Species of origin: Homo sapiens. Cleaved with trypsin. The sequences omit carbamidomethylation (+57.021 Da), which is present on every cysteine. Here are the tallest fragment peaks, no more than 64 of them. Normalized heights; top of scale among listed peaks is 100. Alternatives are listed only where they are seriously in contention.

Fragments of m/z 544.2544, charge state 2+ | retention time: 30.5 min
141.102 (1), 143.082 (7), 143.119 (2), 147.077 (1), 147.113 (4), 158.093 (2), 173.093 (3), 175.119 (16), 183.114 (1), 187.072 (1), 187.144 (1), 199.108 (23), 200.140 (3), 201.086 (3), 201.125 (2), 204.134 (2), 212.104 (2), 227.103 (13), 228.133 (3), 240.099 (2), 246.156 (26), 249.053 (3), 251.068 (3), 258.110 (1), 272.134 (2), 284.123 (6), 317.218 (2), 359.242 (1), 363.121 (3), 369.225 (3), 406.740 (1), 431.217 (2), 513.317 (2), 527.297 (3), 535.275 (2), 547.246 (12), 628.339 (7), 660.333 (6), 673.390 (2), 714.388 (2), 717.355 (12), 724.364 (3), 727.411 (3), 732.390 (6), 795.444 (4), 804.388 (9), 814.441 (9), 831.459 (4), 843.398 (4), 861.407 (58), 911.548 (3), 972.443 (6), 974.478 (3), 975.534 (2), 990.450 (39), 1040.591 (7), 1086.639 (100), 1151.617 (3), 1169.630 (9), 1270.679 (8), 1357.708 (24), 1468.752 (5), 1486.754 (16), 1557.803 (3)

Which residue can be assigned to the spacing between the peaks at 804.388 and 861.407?
Gap 57.019: glycine (G), residue mass 57.021.

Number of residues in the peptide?
11 residues long.

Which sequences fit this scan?
PEGSGLGEDAR
Match confidence: 99%

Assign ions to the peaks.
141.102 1 unknown
143.082 7 unknown
143.119 2 unknown
147.077 1 unknown
147.113 4 unknown
158.093 2 y1-NH3
173.093 3 unknown
175.119 16 y1
183.114 1 unknown
187.072 1 internal-EG
187.144 1 unknown
199.108 23 a2
200.140 3 unknown
201.086 3 unknown
201.125 2 unknown
204.134 2 unknown
212.104 2 unknown
227.103 13 b2
228.133 3 internal-GLG
240.099 2 unknown
246.156 26 y2
249.053 3 unknown
251.068 3 unknown
258.110 1 unknown
272.134 2 unknown
284.123 6 b3
317.218 2 unknown
359.242 1 unknown
363.121 3 unknown
369.225 3 unknown
406.740 1 unknown
431.217 2 unknown
513.317 2 unknown
527.297 3 unknown
535.275 2 unknown
547.246 12 y5
628.339 7 unknown
660.333 6 y6
673.390 2 unknown
714.388 2 unknown
717.355 12 y7
724.364 3 unknown
727.411 3 unknown
732.390 6 unknown
795.444 4 unknown
804.388 9 y8
814.441 9 unknown
831.459 4 unknown
843.398 4 y9-H2O
861.407 58 y9
911.548 3 unknown
972.443 6 y10-H2O
974.478 3 unknown
975.534 2 unknown
990.450 39 y10
1040.591 7 unknown
1086.639 100 unknown
1151.617 3 unknown
1169.630 9 unknown
1270.679 8 unknown
1357.708 24 unknown
1468.752 5 unknown
1486.754 16 unknown
1557.803 3 unknown

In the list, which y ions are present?
y1, y2, y5, y6, y7, y8, y9 and y10.

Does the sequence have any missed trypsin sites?
None were missed.

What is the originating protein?
Phosphopentomutase (PGM2, Q96G03), residues 4 to 14.

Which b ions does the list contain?
b2 and b3.